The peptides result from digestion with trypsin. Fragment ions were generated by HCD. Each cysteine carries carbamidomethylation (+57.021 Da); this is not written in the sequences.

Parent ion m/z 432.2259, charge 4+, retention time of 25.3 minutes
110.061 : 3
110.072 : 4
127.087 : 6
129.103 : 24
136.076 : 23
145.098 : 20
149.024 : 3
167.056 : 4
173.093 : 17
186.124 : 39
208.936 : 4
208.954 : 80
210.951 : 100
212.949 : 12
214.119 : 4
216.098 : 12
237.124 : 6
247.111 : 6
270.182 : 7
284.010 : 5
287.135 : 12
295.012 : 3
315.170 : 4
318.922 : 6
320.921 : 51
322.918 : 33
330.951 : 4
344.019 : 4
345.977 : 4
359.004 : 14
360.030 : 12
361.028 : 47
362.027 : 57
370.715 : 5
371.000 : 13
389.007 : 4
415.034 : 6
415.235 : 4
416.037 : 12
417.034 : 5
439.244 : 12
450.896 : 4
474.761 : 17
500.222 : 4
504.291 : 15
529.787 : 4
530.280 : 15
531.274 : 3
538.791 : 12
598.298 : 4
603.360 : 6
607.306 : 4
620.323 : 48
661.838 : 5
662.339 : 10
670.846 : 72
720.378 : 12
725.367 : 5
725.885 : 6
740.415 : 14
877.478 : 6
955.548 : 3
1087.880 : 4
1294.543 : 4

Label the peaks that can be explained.
y11++ = 670.846 | y10++ = 620.323 | y1-H2O = 129.103 | imm. Y = 136.076 | a2 = 145.098 | y8++ = 474.761 | b2 = 173.093 | y4 = 504.291 | y9-NH3++ = 530.280 | y6 = 740.415 | y7++ = 439.244 | y9++ = 538.791 | b3 = 287.135 | y12++ = 720.378 | y11-NH3++ = 662.339 | y5 = 603.360 | y7 = 877.478 | y11-H2O++ = 661.838 | y6++ = 370.715 | y9-H2O++ = 529.787 | imm. H = 110.072 | TNV internal = 315.170

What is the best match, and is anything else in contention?
ATNVTYQAHHVSRNK
Probability correct: 99%

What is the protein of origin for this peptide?
Bifunctional 3'-phosphoadenosine 5'-phosphosulfate synthase 1 (PAPSS1, O43252), residues 25 to 39.

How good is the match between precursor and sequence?
The error is +2.2 ppm relative to the theoretical m/z of 432.2249.

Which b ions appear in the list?
b2 and b3.